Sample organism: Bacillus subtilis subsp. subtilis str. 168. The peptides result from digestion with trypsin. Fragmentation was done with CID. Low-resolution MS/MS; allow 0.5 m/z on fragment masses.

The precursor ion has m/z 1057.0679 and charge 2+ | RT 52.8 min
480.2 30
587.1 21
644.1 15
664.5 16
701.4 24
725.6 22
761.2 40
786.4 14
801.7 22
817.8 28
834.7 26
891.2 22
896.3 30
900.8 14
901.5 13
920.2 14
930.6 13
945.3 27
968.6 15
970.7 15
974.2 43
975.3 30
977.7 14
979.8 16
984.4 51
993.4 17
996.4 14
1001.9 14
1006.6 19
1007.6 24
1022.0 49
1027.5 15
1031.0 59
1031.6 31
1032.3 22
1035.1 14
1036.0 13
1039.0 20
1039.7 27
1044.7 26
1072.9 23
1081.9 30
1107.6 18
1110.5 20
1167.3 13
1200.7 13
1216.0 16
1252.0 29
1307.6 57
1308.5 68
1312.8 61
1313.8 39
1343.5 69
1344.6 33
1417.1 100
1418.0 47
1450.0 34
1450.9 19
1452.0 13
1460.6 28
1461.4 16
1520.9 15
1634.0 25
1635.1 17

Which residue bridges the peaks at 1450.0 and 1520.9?
The distance between the peaks is 70.9, which fits the residue mass of alanine (A), 71.0.

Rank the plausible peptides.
{"GVTELTAEERLLHAIFGEK": 0.98}

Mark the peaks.
480.2 y4; 664.5 y6 +AI; 1027.5 y9 +LLH; 1312.8 y11 +ER; 930.6 b9; 1450.0 b13; 725.6 b13^2; 1520.9 b14 +A; 761.2 b14^2; 1634.0 b15 +I; 891.2 b16^2 +F; 984.4 b18^2 +GE; 801.7 y7 or b8; 1313.8 y11 iso1; 1450.9 b13 iso1; 1635.1 b15 iso1

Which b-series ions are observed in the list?
b9, b13, b14, b15, b16 and b18.